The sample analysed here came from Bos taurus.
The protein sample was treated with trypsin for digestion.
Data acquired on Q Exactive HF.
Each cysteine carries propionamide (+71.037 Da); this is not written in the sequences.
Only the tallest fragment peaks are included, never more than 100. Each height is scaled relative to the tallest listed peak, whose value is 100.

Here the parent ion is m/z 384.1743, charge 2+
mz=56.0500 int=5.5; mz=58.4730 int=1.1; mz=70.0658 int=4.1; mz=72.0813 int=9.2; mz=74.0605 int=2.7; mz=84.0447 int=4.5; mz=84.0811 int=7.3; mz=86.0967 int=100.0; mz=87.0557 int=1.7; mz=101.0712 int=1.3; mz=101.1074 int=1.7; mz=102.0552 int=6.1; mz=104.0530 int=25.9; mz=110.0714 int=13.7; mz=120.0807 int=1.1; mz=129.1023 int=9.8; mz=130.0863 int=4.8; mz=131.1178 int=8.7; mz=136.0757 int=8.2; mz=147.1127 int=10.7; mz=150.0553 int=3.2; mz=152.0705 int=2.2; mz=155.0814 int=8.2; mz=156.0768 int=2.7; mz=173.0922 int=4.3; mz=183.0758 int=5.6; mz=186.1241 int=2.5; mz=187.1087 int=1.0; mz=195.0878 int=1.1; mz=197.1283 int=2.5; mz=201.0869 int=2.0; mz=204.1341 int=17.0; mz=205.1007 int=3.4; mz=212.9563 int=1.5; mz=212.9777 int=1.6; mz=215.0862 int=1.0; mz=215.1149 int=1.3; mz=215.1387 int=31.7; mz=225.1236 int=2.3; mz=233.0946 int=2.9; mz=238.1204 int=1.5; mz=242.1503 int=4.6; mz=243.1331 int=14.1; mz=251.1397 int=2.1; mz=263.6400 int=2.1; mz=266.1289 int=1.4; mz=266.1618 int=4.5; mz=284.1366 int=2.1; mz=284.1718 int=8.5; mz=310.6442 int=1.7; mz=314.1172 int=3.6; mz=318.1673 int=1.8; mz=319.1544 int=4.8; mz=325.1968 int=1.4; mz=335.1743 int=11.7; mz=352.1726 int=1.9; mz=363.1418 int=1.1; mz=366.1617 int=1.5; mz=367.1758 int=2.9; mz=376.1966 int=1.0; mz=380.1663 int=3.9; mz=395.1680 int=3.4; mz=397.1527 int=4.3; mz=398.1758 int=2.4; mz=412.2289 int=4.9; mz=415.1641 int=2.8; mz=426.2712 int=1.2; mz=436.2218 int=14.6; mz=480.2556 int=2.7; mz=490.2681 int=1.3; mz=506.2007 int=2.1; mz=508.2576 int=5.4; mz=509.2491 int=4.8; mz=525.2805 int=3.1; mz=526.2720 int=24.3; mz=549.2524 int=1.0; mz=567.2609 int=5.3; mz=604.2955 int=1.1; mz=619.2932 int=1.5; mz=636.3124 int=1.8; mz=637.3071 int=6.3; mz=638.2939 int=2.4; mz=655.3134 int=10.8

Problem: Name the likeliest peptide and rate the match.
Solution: EAMTMGK
Estimated confidence: 99%
Lower-ranked matches: nothing close

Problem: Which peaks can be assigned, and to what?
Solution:
m/z 74.0605: imm T
m/z 84.0447: imm E-H2O
m/z 84.0811: imm K-NH3
m/z 101.1074: imm K
m/z 102.0552: a1+
m/z 104.0530: imm M
m/z 129.1023: y1-H2O+
m/z 130.0863: y1-NH3+
m/z 147.1127: y1+
m/z 173.0922: a2+
m/z 183.0758: b2-H2O+
m/z 186.1241: y2-H2O+
m/z 187.1087: y2-NH3+
m/z 201.0869: b2+
m/z 204.1341: y2+
m/z 284.1366: y5++
m/z 310.6442: y6-H2O++
m/z 314.1172: b3-H2O+
m/z 335.1743: y3+
m/z 415.1641: b4-H2O+
m/z 436.2218: y4+
m/z 549.2524: y5-H2O+
m/z 567.2609: y5+
m/z 638.2939: y6+

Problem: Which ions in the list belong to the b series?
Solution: b2.